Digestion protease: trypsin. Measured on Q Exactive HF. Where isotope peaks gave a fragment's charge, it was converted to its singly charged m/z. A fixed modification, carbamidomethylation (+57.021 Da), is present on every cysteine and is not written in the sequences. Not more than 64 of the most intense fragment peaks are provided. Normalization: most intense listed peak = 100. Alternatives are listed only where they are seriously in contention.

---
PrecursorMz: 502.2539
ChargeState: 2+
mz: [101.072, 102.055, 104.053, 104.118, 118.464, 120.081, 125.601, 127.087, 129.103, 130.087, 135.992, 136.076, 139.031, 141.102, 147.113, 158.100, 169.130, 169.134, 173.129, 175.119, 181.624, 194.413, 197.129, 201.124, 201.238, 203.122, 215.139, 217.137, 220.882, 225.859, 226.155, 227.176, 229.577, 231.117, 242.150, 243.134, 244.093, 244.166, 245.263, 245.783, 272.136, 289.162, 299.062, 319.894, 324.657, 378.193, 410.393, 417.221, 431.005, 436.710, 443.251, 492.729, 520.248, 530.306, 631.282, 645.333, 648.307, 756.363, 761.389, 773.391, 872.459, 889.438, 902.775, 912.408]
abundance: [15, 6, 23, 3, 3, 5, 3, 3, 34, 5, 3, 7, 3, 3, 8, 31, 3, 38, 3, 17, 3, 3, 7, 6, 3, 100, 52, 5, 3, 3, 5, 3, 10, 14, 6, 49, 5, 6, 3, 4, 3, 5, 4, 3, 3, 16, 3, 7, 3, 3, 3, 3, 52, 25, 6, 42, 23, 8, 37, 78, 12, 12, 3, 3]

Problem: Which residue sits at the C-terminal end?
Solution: It is arginine (R).

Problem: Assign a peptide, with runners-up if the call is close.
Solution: MVQDLQNR - near certain

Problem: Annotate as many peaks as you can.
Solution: a(2) = 203.12, y(6) = 773.39, y(5) = 645.33, y(4) = 530.31, imm. M = 104.05, y(1) = 175.12, y(6)-H2O++ = 378.19, imm. Q = 101.07, b(2) = 231.12, y(7) = 872.46, y(6)-NH3 = 756.36, y(3) = 417.22, int(LQ) = 242.15, int(QD) = 244.09, y(2) = 289.16, y(2)-NH3 = 272.14

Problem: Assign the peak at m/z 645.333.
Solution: The peak at m/z 645.333 belongs to y(5), i.e. the last 5 residues (DLQNR), charge 1+.

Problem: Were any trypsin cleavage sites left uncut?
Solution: Zero.

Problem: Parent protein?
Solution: Hyaluronan mediated motility receptor (Hmmr, Q00547), residues 595 to 602.